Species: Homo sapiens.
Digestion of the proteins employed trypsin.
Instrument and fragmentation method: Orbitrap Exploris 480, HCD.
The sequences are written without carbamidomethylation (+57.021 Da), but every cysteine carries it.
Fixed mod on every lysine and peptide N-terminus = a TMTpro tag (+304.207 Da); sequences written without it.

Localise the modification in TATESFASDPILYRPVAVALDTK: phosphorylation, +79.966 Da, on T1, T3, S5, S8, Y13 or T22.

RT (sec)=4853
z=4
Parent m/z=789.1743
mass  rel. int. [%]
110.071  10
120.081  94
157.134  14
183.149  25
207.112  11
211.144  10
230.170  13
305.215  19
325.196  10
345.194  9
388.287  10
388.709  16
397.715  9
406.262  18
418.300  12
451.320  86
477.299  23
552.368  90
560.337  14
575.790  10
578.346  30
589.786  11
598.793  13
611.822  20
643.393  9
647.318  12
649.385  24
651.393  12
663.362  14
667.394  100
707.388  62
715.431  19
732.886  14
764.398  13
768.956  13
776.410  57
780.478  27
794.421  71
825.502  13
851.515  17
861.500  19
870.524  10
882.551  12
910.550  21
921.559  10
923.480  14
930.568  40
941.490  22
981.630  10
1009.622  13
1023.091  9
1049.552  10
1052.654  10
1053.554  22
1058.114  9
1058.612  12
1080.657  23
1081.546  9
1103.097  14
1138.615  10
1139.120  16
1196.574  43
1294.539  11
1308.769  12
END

Answer: S8 (TATESFAS[+79.9663]DPILYRPVAVALDTK). Supporting ion data: b5 at 794.421 and b6 at 941.490. Fit: S8, not S5. It is S8, and not T3, that fits b3 at 578.346, b4 at 707.388 and b5 at 794.421. S8 fits y11^2+ at 768.956, y12^2+ at 825.502 and y14^2+ at 930.568; the alternative, Y13, fails to.

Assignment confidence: high
Matched peaks: 667.39 is y3 | 120.08 is imm F | 552.37 is y2 | 451.32 is y1 | 794.42 is b5 | 707.39 is b4 | 776.41 is b5-18 | 1196.57 is b9-98 | 930.57 is y14^2+ | 578.35 is b3 | 780.48 is y4 | 183.15 is internal PI-28 | 649.39 is y3-18 | 477.30 is b2 | 941.49 is b6 | 1053.55 is b17-98^2+ | 305.22 is cleaved tag | 406.26 is b1 | 851.52 is y5 | 1139.12 is b19-98^2+ isotope | 1103.10 is b18-98^2+ | 560.34 is b3-18 | 923.48 is b6-18 | 825.50 is y12^2+ | 768.96 is y11^2+ | 1058.61 is y17-98^2+ isotope | 211.14 is internal PI | 1138.62 is b19-98^2+ | 921.56 is y14-18^2+ | 325.20 is y3-18^2+ | 643.39 is internal PILYR | 1081.55 is b8-98 | 1058.11 is y17-98^2+